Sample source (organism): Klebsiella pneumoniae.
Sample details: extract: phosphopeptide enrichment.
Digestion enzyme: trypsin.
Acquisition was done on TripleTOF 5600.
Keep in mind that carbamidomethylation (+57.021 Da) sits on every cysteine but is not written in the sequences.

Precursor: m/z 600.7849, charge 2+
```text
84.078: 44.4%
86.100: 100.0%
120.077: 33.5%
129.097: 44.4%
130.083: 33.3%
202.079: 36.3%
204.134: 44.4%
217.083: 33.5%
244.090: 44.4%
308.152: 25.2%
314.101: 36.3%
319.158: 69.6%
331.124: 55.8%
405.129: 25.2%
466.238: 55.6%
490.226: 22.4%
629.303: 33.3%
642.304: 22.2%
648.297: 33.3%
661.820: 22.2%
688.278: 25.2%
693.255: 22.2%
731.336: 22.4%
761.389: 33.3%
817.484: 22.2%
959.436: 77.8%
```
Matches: {"LQSNEYFDGK": "90%"}
Modifications: none
Chemical formula: C53H77N13O19
Share of listed intensity explained: 20%
Cleavages seen: 4 of 9
Source protein: Pyrimidine/purine nucleoside phosphorylase (ppnP, A6T5B6)
Fragment assignments:
| m/z | ion |
|---|---|
| 319.158 | y3 |
| 466.238 | y4 |
| 204.134 | y2 |
| 629.303 | y5 |